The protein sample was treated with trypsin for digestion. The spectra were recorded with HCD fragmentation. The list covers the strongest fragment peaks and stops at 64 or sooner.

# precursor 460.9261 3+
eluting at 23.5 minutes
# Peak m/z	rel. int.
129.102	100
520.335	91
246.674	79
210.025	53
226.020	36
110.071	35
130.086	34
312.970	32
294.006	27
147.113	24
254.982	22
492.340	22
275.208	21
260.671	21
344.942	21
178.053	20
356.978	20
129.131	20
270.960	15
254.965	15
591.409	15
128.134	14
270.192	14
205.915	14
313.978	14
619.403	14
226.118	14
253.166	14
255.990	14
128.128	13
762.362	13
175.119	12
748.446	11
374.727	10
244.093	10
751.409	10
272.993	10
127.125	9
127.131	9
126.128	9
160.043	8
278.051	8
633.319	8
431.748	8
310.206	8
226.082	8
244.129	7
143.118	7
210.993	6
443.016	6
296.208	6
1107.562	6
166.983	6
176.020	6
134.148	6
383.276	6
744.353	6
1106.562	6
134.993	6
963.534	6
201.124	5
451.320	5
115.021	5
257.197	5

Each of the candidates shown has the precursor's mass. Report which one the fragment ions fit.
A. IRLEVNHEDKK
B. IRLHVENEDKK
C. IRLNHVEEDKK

Answer: B (IRLHVENEDKK).

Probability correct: 99%
Ions assigned: y1 at 147.113; y2 at 275.208; y5 at 633.319; y6 at 762.362; b2 at 270.192; b3 at 383.276; b4 at 520.335; b4²⁺ at 260.671; b5 at 619.403; b5²⁺ at 310.206; b6 at 748.446; b6²⁺ at 374.727; b7²⁺ at 431.748; b9 at 1106.562; y1-H2O at 129.102; y1-NH3 at 130.086; y2-H2O at 257.197; y6-H2O at 744.353; b2-NH3 at 253.166; a4 at 492.340; a5 at 591.409; imm(H) at 110.071; b9 iso1 at 1107.562